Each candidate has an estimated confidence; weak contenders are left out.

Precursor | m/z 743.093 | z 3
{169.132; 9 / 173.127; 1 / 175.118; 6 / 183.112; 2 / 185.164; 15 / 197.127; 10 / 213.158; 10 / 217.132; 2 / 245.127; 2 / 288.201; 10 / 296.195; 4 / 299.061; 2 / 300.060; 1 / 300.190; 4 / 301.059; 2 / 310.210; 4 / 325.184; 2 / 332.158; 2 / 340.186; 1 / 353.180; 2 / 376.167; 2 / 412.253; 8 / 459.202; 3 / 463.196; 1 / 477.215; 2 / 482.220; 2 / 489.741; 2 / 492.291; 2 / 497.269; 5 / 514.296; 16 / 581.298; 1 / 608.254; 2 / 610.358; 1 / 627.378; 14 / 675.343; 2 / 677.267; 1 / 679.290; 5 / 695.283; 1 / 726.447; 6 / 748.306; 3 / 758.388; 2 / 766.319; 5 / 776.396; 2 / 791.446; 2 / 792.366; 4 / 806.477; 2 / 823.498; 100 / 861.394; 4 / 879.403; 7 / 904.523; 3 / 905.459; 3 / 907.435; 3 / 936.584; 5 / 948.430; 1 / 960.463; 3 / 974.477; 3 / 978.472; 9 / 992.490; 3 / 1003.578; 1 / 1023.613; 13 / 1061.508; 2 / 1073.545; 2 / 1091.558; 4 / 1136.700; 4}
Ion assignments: 169.132 is PV-CO internal, 175.118 is y1+, 185.164 is a2+, 197.127 is PV internal, 213.158 is b2+, 217.132 is PF-CO internal, 245.127 is PF internal, 288.201 is y2+, 300.190 is b3+, 310.210 is LPV internal, 332.158 is SPF internal, 340.186 is LPE internal, 376.167 is PFM internal, 412.253 is y7++, 463.196 is SPFM internal, 477.215 is PFMT internal, 497.269 is y4-NH3+, 514.296 is y4+, 608.254 is PFMTM internal, 610.358 is y5-NH3+, 627.378 is y5+, 675.343 is b6+, 679.290 is PFMTMA internal, 726.447 is y6+, 758.388 is b7-H2O+, 776.396 is b7+, 806.477 is y7-NH3+, 823.498 is y7+, 907.435 is b8+, 936.584 is y8+, 960.463 is b9-H2O+, 978.472 is b9+, 1023.613 is y9+, 1073.545 is b10-H2O+, 1091.558 is b10+, 1136.700 is y10+
Candidate: LVSPFMTMALLSLPVLPELR, 99%
Calculated monoisotopic mass: 2226.2520 Da
Matched intensity: 80%

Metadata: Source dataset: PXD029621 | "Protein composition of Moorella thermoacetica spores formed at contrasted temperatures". Species of origin: Moorella thermoacetica ATCC 39073. Recorded for this sample: strain: ATCC 39073; material: spores; treatment: sporulation at 55 °C; medium: meat liver agar; extract: total spore protein extract. Enzyme: trypsin. Mass spectrometer Exactive Plus, fragmentation HCD.